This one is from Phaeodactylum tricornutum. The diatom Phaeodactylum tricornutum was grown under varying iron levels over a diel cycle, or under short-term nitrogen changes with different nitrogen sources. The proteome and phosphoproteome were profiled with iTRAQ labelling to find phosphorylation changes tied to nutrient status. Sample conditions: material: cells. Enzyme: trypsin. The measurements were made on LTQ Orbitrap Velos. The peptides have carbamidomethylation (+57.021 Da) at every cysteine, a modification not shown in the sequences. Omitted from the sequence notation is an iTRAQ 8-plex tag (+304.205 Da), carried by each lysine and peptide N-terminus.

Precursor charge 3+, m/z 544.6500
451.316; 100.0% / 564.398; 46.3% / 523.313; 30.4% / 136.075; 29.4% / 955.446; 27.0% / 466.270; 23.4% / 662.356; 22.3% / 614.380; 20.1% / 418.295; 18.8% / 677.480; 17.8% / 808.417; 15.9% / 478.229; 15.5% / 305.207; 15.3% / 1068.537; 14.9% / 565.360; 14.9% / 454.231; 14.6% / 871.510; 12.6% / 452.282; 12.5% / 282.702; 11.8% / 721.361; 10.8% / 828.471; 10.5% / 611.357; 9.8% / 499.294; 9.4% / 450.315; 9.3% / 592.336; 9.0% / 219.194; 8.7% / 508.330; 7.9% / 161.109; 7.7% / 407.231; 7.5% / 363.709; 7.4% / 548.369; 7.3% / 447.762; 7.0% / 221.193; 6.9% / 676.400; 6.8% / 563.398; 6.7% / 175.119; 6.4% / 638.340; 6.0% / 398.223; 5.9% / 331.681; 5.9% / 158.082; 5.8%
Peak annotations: 451.316 y1; 564.398 y2; 282.702 y2++; 677.480 y3; 592.336 b2; 808.417 b4; 955.446 b5; 1068.537 b6; 523.313 p-CH4SO+++
Candidates, best first:
* TWTDM(+15.99)LLK (prob. 0.99)
PTMs: oxidation on M5; Chemical formula: C60[13C]14H122N16[15N]2O20S; Monoisotopic mass: 1630.9214 Da; Mass error: +4.2 ppm; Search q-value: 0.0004